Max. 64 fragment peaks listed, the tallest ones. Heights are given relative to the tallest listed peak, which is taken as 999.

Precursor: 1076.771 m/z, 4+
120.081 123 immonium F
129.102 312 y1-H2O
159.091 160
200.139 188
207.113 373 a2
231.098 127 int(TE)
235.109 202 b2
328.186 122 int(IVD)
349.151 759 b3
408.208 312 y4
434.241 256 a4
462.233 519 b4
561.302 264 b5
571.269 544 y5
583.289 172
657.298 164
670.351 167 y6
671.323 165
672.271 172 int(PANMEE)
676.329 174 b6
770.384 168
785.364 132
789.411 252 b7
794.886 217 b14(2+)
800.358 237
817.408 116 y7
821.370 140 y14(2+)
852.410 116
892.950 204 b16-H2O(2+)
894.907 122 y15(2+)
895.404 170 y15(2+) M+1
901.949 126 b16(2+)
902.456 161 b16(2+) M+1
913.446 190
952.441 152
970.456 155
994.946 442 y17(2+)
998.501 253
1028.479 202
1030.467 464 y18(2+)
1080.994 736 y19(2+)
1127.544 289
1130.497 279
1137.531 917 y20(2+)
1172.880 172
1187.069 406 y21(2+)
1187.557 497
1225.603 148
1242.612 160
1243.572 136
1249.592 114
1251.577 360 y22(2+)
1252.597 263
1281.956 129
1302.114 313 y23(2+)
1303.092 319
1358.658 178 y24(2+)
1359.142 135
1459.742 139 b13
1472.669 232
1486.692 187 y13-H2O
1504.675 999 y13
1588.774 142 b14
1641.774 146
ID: SFNIVDIKPANMEELTEVITAAEFHPNSC[Propionamide]NTFVYSSSK 65%
Neutral mass: 4303.055 Da

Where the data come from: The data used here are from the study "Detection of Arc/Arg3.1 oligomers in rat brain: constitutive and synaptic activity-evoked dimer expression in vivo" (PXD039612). Source organism: Rattus norvegicus. enzyme=trypsin. Tandem mass spectra were obtained on Orbitrap Exploris 480 by means of HCD fragmentation.